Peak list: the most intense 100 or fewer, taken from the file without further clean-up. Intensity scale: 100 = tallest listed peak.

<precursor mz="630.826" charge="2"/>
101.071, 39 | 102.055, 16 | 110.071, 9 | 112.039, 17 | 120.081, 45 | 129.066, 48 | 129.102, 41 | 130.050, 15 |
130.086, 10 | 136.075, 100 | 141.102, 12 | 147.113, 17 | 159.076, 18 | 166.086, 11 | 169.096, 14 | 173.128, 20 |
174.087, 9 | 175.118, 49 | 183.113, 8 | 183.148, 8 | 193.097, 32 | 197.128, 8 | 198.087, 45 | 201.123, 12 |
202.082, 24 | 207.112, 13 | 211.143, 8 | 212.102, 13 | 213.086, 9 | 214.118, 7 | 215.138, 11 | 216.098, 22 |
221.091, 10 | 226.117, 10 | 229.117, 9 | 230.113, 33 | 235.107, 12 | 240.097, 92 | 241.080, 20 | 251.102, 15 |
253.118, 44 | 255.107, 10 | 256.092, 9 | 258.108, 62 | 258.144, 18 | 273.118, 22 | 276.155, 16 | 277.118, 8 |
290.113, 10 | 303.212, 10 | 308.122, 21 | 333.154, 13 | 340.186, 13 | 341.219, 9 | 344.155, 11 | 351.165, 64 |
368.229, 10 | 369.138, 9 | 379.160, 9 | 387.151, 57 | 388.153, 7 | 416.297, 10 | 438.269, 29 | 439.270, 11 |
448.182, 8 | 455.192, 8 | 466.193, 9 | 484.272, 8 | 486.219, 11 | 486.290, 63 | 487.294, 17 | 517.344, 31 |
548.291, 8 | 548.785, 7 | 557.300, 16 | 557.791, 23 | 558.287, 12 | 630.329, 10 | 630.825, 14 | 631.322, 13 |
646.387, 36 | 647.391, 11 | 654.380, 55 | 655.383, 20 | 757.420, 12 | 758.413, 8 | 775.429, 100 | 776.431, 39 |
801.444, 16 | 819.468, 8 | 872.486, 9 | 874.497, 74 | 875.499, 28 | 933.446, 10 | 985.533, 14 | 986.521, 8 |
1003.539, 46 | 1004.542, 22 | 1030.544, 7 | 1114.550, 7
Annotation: 175.12 y1; 303.21 y2; 416.30 y3; 517.34 y4; 646.39 y5; 775.43 y6; 874.50 y7; 1003.54 y8; 130.05 b1; 258.11 b2; 387.15 b3; 486.22 b4; 757.42 y6-H2O; 985.53 y8-H2O; 986.52 y8-NH3; 557.30 y9-H2O^2+; 557.79 y9-NH3^2+; 240.10 b2-H2O; 241.08 b2-NH3; 369.14 b3-H2O; 102.06 a1; 230.11 a2; 630.83 p^2+; 101.07 immonium Q; 388.15 b3 13C; 631.32 p^2+ 13C; 647.39 y5 13C; 776.43 y6 13C; 875.50 y7 13C; 1004.54 y8 13C
Hits:
1. (ac)-SQEVEETLKR (0.99)
PTMs: acetylation on the N-terminus | Formula: C52H89N15O21 | Matched intensity: 42% | Backbone bonds with an ion: 9 of 9 | Neutral mass: 1259.637 Da

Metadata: The origin of the sample is Drosophila melanogaster. The digesting enzyme was trypsin. Instrument and fragmentation method: Q Exactive, HCD.